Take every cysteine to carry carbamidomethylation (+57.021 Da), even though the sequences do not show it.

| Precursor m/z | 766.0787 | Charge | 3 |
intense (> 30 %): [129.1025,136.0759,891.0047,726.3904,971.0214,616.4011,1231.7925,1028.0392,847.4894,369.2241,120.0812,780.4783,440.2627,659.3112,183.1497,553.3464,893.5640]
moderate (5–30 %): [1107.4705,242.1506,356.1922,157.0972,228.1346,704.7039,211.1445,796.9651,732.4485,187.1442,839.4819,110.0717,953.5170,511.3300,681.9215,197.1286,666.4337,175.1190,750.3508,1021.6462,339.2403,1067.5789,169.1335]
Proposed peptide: AGLNCSTETMPIKINLIAPPR (secure)
Formula: C99H170N28O30S2 | Precursor error: +2.8 ppm | Source protein: Eukaryotic translation initiation factor 2 subunit 1 (Eif2s1, Q6ZWX6) | Protein positions: 214-234 | Measured neutral mass: 2295.214 Da | Stretches of unproven order: A1-L3, P11-I12
Labelled peaks: y1 (175.1190); y3 (369.2241); y4 (440.2627); y5 (553.3464); y6 (666.4337); y7 (780.4783); y8 (893.5640); y9 (1021.6462); y9++ (511.3300); y11 (1231.7925); y11++ (616.4011); y12++ (681.9215); y13++ (732.4485); y14++ (796.9651); y15++ (847.4894); y16++ (891.0047); y17++ (971.0214); y18++ (1028.0392); b3 (242.1506); b4 (356.1922); internal PI-CO (183.1497); internal PI (211.1445); internal LN (228.1346); internal PIK (339.2403)

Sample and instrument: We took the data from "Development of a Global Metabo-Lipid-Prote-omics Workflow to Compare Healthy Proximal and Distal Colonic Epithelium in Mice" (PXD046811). Organism of origin: Mus musculus. Recorded for this sample: genotype: wild type; health: healthy. Enzymatic digestion was performed using trypsin. Instrument: Q Exactive HF-X (fragmentation by HCD).